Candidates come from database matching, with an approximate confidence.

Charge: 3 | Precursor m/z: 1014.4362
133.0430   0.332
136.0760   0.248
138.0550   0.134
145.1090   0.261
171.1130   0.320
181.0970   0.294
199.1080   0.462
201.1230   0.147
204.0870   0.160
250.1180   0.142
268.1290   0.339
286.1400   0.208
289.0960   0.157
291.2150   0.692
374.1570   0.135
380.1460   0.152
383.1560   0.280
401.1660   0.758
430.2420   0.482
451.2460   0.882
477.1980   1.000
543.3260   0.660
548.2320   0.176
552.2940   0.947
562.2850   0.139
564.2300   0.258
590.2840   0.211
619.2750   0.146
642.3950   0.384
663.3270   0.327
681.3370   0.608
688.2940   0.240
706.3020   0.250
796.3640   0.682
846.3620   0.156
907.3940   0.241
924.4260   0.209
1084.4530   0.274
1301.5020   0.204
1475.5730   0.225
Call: ASPTSDFASPTYDLISSGC[Carbamidomethyl]C[Carbamidomethyl]QDETC[Carbamidomethyl]K[iTRAQ4plex]
Posterior probability: 0.90
Also possible: none
Theoretical neutral mass: 3040.2858 Da; Backbone bonds with an ion: 10 of 25; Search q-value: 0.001; Protein: CUB and zona pellucida-like domain-containing protein 1 (Cuzd1, P70412); Protein positions: 444-469; Taxon: Mus musculus; Measured neutral mass: 3040.287 Da
Fragment matches:
mz,ion
133.0430,immonium C(cam)
136.0760,immonium Y
145.1090,cleaved tag
171.1130,int PT-28
181.0970,int PT-18
199.1080,int PT
201.1230,int IS
268.1290,int SPT-18
286.1400,int SPT
289.0960,int C[Carbamidomethyl]Q
291.2150,y1
380.1460,int TYD
401.1660,int PTSD
451.2460,y2
477.1980,int PTYD
548.2320,int PTSDF
552.2940,y3
590.2840,int PTYDL
619.2750,int PTSDFA
663.3270,y4-18
681.3370,y4
688.2940,b7-18
706.3020,b7
796.3640,y5
846.3620,b9-18
907.3940,y6-17
924.4260,y6
1084.4530,y7
1301.5020,y9
1475.5730,y11

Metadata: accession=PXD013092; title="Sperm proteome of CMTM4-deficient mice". The sample is from Mus musculus. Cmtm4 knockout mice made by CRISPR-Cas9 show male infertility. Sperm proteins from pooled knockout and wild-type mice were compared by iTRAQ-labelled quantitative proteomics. Peptides were generated by digestion with trypsin. Instrument | Q Exactive.